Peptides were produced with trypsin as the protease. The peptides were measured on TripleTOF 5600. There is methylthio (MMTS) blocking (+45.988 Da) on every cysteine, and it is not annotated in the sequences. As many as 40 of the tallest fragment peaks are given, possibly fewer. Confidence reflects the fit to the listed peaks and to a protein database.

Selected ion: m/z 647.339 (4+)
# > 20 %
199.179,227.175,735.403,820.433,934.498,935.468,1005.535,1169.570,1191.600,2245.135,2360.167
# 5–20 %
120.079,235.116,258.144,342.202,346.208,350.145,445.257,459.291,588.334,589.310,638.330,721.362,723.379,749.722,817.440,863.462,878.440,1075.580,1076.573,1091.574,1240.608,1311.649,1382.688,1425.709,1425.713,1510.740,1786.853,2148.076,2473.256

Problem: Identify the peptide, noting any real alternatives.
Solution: LLDPPLHEFVPHDAAAQFELAQK, probability 99%

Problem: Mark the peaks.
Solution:
- y20+, 2245.135
- y21+, 2360.167
- a2+, 199.179
- b2+, 227.175
- y6+, 735.403
- y11+, 1191.600
- y8+, 934.498
- y9+, 1005.535
- y10+, 1076.573
- y7+, 863.462
- b3+, 342.202
- y5+, 588.334
- y4+, 459.291
- y3+, 346.208
- int. PHD, 350.145
- y19+, 2148.076
- int. PPLHEF, 721.362
- Imm-F, 120.079
- y13+, 1425.713
- int. PLHEFV, 723.379
- y22+, 2473.256
- y2-NH3+, 258.144
- int. PPLH, 445.257